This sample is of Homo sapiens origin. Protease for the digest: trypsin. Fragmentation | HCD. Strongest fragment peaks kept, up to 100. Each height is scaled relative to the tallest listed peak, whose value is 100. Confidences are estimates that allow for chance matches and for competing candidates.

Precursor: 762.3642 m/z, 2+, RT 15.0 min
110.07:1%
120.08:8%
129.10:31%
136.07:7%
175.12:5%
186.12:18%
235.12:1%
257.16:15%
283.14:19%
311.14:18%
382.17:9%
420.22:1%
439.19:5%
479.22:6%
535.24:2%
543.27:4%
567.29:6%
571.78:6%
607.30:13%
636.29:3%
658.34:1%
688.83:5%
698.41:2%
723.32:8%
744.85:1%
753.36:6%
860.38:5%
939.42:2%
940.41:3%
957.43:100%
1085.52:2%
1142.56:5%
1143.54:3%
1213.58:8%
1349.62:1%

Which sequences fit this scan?
FYAGKPHSTGSSER
Conf.: near certain, 99%
Alternatives: none found

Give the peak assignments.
[(110.07, "H immonium"), (120.08, "F immonium"), (136.07, "Y immonium"), (175.12, "y1+"), (186.12, "internal GK"), (235.12, "internal PH"), (257.16, "internal AGK"), (283.14, "a2+"), (311.14, "b2+"), (382.17, "b3+"), (420.22, "internal YAGK"), (439.19, "b4+"), (479.22, "y9++"), (535.24, "y5+"), (543.27, "y10++"), (567.29, "b5+"), (571.78, "y11++"), (607.30, "y12++"), (636.29, "y6+"), (688.83, "y13++"), (723.32, "y7+"), (753.36, "prec-H2O++"), (860.38, "y8+"), (939.42, "y9-H2O+"), (940.41, "y9-NH3+"), (957.43, "y9+"), (1085.52, "y10+"), (1142.56, "y11+"), (1213.58, "y12+"), (1349.62, "b13+")]